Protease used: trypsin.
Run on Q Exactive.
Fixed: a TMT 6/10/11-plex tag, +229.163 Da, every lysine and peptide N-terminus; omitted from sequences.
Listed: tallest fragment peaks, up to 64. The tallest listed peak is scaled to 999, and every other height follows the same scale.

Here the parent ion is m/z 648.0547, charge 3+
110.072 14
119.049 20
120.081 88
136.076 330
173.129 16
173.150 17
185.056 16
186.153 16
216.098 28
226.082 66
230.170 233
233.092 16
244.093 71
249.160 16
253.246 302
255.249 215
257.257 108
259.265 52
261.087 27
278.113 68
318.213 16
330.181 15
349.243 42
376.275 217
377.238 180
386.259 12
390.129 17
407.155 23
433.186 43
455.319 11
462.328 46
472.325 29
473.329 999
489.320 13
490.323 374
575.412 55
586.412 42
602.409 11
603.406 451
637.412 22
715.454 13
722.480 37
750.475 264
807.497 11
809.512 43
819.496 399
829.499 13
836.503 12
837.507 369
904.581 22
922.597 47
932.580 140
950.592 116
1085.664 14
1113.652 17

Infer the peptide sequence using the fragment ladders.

The neutral mass calculated from the precursor m/z 648.0547 and charge 3+ is 1941.142 Da.

From a start of water plus a proton (19.018), the y ions read from the C-terminal end:
y1 376.275: +357.257 = K(+229.16)
y2 473.329: +97.054 = P
y3 586.412: +113.083 = L/I
y4 715.454: +129.042 = E
y5 829.499: +114.045 = N
From the last y ion to the whole peptide (MH+): 1112.65 = a gap, not read here

Reading from the N-terminal end, the b series starts at a proton (1.007):
b1 377.238: +376.231 = F with the terminal +229.16
b2 490.323: +113.085 = L/I
b3 603.406: +113.083 = L/I
b4 750.475: +147.069 = F
b5 837.507: +87.032 = S
b6 950.592: +113.085 = L/I
b7 1113.652: +163.060 = Y

FLIFSLYNEIPK is the matched peptide, and its calculated mass is 1941.138 Da. The steps do not tell L from I, so the letters chosen there are not shown by the ladders.

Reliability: almost certain
Assignments: 120.081 = immonium F; 136.076 = immonium Y; 216.098 = internal NE-CO; 226.082 = internal NE-H2O; 230.170 = tag ion; 244.093 = internal NE; 278.113 = internal YN; 349.243 = a1; 376.275 = y1; 377.238 = b1; 407.155 = internal YNE; 455.319 = y2-H2O; 462.328 = a2; 473.329 = y2; 490.323 = b2; 575.412 = a3; 586.412 = y3; 603.406 = b3; 715.454 = y4; 722.480 = a4; 750.475 = b4; 809.512 = a5; 819.496 = b5-H2O; 829.499 = y5; 837.507 = b5; 922.597 = a6; 932.580 = b6-H2O; 950.592 = b6; 1085.664 = a7; 1113.652 = b7